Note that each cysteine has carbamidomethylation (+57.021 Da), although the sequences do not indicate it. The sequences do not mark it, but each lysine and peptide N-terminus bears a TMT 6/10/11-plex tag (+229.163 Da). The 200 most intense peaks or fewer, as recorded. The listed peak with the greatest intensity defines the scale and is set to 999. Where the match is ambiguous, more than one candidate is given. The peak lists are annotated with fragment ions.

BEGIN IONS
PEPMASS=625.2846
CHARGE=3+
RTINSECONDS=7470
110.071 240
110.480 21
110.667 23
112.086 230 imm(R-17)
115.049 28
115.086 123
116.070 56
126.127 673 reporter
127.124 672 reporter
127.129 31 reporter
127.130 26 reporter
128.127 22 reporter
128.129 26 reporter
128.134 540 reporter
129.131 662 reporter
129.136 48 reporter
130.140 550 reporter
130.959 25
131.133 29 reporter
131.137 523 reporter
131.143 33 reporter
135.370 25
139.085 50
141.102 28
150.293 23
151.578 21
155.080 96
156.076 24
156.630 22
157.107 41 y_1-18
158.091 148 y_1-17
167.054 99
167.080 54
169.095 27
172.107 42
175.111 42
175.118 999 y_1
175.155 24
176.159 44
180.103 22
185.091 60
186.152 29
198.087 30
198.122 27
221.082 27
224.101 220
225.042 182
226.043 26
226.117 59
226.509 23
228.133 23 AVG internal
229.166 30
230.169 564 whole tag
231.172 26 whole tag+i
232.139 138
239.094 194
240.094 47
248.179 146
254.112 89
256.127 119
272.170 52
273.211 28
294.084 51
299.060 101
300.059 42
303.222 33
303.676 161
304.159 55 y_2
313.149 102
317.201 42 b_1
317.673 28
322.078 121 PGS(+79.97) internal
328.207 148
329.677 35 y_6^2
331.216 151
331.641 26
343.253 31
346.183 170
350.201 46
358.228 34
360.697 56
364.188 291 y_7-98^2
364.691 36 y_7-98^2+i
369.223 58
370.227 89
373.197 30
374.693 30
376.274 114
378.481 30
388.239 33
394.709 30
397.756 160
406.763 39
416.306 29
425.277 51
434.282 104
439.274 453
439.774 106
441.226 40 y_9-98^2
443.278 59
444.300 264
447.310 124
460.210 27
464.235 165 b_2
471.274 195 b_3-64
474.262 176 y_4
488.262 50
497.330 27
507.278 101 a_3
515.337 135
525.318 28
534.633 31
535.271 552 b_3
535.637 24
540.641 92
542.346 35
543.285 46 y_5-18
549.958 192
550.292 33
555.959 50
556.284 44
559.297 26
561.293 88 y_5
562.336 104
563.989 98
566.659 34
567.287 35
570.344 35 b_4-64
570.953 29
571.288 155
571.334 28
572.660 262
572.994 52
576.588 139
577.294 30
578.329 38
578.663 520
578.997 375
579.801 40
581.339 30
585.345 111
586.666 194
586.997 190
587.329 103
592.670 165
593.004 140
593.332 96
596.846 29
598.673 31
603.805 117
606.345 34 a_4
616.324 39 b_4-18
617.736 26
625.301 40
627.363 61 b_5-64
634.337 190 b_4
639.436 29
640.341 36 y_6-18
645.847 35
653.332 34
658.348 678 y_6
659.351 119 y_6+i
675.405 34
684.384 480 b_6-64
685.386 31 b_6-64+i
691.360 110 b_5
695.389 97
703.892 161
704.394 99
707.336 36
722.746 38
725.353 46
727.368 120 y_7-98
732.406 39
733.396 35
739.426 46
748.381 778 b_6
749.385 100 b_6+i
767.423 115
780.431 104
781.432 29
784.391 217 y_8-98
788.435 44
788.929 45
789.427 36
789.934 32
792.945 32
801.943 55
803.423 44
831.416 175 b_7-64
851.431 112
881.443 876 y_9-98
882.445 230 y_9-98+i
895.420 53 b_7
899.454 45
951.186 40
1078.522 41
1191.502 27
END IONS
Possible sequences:
1. SM(+15.99)AVGGM(+15.99)PGS(+79.97)PSGLER, 99%
Modifications: oxidation on M2, oxidation on M7 and phosphorylation on S10
Chemical formula: C70[13C]4H126N20[15N]O29PS2
Precursor mass error: +0.3 ppm
Backbone bonds with an ion: 12 of 15
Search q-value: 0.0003
Source protein: Uncharacterized protein (CHLRE_01g004200v5, A0A2K3E4Z5)
Precursor neutral mass: 1872.832 Da
Residues whose order the peaks leave open: P8-S10, G13-L14

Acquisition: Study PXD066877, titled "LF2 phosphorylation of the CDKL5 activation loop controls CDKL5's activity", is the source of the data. The sample was taken from Chlamydomonas reinhardtii. Experimental condition: method: TMT 6-plex, Q Exactive Plus. Cleaved with trypsin. Fragmentation type: HCD.